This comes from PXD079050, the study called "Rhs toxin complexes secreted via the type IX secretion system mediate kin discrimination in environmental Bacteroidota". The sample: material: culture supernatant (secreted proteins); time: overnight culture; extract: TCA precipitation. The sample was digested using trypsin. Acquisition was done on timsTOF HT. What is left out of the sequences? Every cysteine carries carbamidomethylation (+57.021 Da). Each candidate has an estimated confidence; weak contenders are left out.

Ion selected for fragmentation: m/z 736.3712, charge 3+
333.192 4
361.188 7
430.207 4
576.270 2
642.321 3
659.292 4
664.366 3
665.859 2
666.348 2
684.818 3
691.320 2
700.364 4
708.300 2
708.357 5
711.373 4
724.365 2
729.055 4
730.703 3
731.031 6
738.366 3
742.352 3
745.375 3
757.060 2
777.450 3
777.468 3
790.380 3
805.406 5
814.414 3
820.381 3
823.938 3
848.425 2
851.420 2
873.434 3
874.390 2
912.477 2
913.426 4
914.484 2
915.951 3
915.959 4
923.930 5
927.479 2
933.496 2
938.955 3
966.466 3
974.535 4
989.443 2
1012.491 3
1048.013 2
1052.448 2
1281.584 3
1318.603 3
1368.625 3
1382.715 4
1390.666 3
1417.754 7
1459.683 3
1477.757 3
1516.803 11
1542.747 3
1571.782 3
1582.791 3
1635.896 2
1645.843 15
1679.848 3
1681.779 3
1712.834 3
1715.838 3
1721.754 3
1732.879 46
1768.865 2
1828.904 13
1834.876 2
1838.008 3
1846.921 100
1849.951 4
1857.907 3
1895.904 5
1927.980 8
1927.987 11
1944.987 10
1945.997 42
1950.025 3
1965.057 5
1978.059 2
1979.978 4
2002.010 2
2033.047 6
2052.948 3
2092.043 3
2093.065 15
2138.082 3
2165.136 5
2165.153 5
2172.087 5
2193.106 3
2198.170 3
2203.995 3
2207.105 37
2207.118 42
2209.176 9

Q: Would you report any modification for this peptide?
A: No.

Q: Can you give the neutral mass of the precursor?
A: 2206.092 Da, found by subtracting 1.00728 from the m/z and multiplying the difference by 3.

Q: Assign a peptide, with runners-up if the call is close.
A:
- GGFVNSEVSDHTSILQFLEK (confidence 0.99)

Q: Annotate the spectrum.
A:
1846.92 y16
1732.88 y15
1946.00 y17
2207.11 prec
2093.07 y18
1645.84 y14
1828.90 y16-H2O
1516.80 y13
1927.98 y17-H2O
361.19 b4
1417.75 y12
731.03 prec-NH3+++ iso1
333.19 a4
700.36 y12-H2O++
659.29 b13++
664.37 y5
730.70 prec-NH3+++
777.45 y6
1715.84 y15-NH3
966.47 b18++
814.41 y14-H2O++
790.38 b8
665.86 y11++

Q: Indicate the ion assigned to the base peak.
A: The peak at m/z 1846.921 comes from y16, that is, the last 16 residues (NSEVSDHTSILQFLEK), charge 1+.

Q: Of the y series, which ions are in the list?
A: y5, y6, y11, y12, y13, y14, y15, y16, y17 and y18.